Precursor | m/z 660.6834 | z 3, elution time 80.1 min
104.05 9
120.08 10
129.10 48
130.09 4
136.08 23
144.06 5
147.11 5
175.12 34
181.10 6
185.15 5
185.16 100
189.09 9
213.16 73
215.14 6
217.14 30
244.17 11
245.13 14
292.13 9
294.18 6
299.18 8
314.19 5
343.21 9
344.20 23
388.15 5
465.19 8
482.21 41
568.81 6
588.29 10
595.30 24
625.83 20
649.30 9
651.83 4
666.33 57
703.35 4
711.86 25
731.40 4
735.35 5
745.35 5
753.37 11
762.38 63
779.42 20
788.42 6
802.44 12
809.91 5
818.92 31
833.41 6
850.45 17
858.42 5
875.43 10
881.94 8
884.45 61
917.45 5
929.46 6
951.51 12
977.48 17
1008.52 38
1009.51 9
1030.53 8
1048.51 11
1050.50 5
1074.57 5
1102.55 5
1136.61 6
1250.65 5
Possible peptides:
* VIMITGDNKGTAIAIC(triox)RR (90%)
Modified residues: trioxidation on C16
Theoretical neutral mass: 1979.0292 Da
Explained intensity: 72%
Cleavages seen: 14 of 17
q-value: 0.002
Precursor neutral mass: 1979.028 Da
Residues the ladder does not order: V1-I2, G6-D7, C16-R17
Fragment ions: [(104.05, "immonium M"), (175.12, "y(1)"), (185.16, "a(2)"), (213.16, "b(2)"), (215.14, "int(IT)"), (217.14, "int(IM-CO)"), (245.13, "int(IM)"), (314.19, "y(2)-NH3"), (344.20, "b(3)"), (388.15, "int(TGDN)"), (465.19, "y(3)-NH3"), (482.21, "y(3)"), (568.81, "y(10) 2+"), (595.30, "y(4)"), (625.83, "y(11) 2+"), (649.30, "y(5)-NH3"), (666.33, "y(5)"), (711.86, "y(13) 2+"), (753.37, "y(14)-H2O 2+"), (762.38, "y(14) 2+"), (779.42, "y(6)"), (809.91, "y(15)-H2O 2+"), (818.92, "y(15) 2+"), (850.45, "y(7)"), (875.43, "y(16)-H2O 2+"), (884.45, "y(16) 2+"), (951.51, "y(8)"), (1008.52, "y(9)"), (1136.61, "y(10)"), (1250.65, "y(11)")]

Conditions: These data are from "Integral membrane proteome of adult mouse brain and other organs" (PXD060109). Sample organism: Mus musculus. Recorded for this sample: genotype: wild type; material: skeletal muscle; extract: integral membrane fraction (carbonate-extracted); time: adult. The peptides result from digestion with trypsin.